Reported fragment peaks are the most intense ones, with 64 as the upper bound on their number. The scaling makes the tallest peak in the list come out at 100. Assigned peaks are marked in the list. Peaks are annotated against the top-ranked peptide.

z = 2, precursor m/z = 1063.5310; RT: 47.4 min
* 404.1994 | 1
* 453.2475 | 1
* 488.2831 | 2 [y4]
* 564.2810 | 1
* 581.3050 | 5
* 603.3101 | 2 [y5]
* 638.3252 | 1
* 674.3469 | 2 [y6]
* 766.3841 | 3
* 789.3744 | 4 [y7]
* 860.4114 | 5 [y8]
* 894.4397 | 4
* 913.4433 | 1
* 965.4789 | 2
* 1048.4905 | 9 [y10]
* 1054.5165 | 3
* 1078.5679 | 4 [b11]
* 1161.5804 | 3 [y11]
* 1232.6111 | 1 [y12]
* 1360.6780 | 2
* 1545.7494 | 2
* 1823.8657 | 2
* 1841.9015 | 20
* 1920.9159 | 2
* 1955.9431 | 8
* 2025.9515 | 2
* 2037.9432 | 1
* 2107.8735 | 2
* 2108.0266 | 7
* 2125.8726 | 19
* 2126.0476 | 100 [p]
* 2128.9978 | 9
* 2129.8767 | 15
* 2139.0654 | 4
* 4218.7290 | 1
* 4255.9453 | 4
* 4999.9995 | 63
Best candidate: AANPAQGQRAISTADADLEAR [85%]
Elemental formula: C86H144N30O33; Calculated monoisotopic mass: 2125.0512 Da; Cleavages seen: 8 of 20; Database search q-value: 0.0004; Residues the ladder does not order: A1-R9, S12-T13, L18-R21

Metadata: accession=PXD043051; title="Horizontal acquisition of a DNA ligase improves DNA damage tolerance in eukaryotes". Material from Adineta vaga was analysed. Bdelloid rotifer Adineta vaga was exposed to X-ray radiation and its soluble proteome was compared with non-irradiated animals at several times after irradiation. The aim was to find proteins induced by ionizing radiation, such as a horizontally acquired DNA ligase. Proteolysis was carried out with trypsin. The measurements were made on timsTOF Pro.